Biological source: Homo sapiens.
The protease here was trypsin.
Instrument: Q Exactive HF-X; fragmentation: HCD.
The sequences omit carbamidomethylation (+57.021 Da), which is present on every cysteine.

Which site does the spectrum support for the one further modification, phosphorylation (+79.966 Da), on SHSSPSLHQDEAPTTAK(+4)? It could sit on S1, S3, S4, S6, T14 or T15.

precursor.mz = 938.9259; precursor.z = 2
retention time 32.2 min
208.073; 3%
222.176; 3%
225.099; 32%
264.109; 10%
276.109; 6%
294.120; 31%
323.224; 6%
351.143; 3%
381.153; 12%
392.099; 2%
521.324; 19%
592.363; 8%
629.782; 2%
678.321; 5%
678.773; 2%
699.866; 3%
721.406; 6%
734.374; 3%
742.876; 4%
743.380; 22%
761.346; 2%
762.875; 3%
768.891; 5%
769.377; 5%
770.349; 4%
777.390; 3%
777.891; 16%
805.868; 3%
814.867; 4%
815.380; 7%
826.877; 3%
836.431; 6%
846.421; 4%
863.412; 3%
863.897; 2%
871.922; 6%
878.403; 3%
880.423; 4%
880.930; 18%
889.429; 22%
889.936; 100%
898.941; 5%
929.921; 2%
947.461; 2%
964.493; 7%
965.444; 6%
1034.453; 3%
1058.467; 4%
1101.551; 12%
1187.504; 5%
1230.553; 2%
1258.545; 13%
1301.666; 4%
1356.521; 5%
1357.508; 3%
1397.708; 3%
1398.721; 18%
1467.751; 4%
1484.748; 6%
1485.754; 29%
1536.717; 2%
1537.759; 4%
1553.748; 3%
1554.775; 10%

The modification is on S3: SHS(ph)SPSLHQDEAPTTAK(+4). ion(s): b3 at 392.099, y14 2+ at 743.380 and y14 at 1485.754 | fits: S3 | does not fit: S4. When tested against b2 at 225.099 and y15 2+ at 826.877, the placement at S3 holds and the placement at S1 does not. Checked against y14 2+ at 743.380, y13 at 1398.721 and y14 at 1485.754: S3 fits, no fit for S6.

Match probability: 0.95
Assignments: 222.176 (y2); 225.099 (b2); 294.120 (b3-H3PO4); 323.224 (y3); 381.153 (b4-H3PO4); 392.099 (b3); 521.324 (y5); 592.363 (y6); 629.782 (b12-H3PO4 2+); 678.321 (b7-H3PO4); 678.773 (b12 2+); 699.866 (y13 2+); 721.406 (y7); 734.374 (y14-H2O 2+); 743.380 (y14 2+); 777.891 (y15-H3PO4 2+); 814.867 (b16-H3PO4 2+); 815.380 (b8-H3PO4); 826.877 (y15 2+); 836.431 (y8); 846.421 (y16-H3PO4 2+); 889.936 (p-H3PO4 2+); 929.921 (p-H2O 2+); 947.461 (y9-NH3); 964.493 (y9); 1058.467 (b10-H3PO4); 1101.551 (y10); 1187.504 (b11-H3PO4); 1258.545 (b12-H3PO4); 1301.666 (y12); 1356.521 (b12); 1398.721 (y13); 1467.751 (y14-H2O); 1485.754 (y14); 1554.775 (y15-H3PO4)